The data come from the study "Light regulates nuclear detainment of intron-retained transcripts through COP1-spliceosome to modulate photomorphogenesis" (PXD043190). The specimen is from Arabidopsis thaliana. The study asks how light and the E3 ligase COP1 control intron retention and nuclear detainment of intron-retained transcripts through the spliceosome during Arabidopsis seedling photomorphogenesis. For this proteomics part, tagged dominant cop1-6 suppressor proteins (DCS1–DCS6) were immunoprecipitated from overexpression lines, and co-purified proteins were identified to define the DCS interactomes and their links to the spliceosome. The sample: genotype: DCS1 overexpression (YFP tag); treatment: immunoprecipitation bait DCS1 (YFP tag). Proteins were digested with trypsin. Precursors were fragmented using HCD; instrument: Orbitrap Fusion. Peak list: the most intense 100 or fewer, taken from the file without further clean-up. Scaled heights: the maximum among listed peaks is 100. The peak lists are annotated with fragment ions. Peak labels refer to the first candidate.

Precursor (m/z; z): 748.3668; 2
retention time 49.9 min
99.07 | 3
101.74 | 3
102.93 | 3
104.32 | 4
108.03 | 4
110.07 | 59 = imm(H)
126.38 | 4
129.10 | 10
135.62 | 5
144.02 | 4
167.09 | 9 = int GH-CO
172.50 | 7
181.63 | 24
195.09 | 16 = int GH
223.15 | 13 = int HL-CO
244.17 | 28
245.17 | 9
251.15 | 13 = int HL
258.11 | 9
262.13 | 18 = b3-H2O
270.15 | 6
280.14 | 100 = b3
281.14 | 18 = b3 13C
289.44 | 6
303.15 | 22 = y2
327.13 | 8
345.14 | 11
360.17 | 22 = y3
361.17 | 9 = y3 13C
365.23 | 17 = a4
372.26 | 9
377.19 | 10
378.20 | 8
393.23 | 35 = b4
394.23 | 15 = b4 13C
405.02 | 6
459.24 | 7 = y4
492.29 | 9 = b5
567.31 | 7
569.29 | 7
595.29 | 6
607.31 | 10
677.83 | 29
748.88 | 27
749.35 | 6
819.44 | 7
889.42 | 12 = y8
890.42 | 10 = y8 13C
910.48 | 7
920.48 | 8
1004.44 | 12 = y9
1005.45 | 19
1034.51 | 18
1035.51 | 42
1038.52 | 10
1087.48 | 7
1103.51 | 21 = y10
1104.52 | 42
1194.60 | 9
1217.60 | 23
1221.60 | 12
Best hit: AAHLVDSTNQVGHF
Reliability: 0.99
Mods: none
Error: -1.7 ppm
Intensity explained: 48%
Cleavages seen: 7 of 13
Specificity: one end was not made by the enzyme
Order not fixed by the main ion series: A1-H3, S7-Q10, H13-F14